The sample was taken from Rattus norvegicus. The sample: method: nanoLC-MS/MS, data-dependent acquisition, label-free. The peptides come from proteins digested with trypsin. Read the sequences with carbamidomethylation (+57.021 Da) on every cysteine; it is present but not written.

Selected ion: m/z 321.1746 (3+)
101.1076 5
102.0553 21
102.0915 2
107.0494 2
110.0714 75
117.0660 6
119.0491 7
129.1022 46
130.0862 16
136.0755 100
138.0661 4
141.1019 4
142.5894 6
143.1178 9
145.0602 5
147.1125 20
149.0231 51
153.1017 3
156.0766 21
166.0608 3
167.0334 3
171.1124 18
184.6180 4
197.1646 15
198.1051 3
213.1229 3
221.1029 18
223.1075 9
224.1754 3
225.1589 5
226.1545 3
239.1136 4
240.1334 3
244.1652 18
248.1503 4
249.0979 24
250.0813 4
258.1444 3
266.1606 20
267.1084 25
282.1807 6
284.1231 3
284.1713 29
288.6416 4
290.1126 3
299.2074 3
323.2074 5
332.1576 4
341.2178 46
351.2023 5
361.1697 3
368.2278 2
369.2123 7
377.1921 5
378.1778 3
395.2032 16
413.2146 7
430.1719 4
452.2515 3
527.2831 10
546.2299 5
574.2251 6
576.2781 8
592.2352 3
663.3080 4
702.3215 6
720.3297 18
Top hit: KLGSYEHK 99%
Modifications: none | Intensity explained: 67% | Backbone bonds with an ion: 6 of 7 | Taxon: Rattus norvegicus
Assigned peaks: 101.1076 a1, 102.0553 immonium E, 110.0714 immonium H, 117.0660 int(GS-CO), 129.1022 y1-H2O, 130.0862 y1-NH3, 136.0755 immonium Y, 141.1019 b3-H2O(2+), 142.5894 y2(2+), 143.1178 int(LG-CO), 145.0602 int(GS), 147.1125 y1, 171.1124 int(LG), 184.6180 b4-H2O(2+), 198.1051 y3-H2O(2+), 224.1754 b2-H2O, 225.1589 b2-NH3, 239.1136 int(EH-CO), 240.1334 int(LGS-H2O), 249.0979 int(EH-H2O), 258.1444 int(LGS), 266.1606 y2-H2O, 267.1084 int(EH), 282.1807 b3-NH3, 284.1713 y2, 288.6416 y4(2+), 299.2074 b3, 332.1576 y5(2+), 368.2278 b4-H2O, 369.2123 b4-NH3, 395.2032 y3-H2O, 413.2146 y3, 430.1719 int(YEH), 576.2781 y4, 663.3080 y5, 702.3215 y6-H2O, 720.3297 y6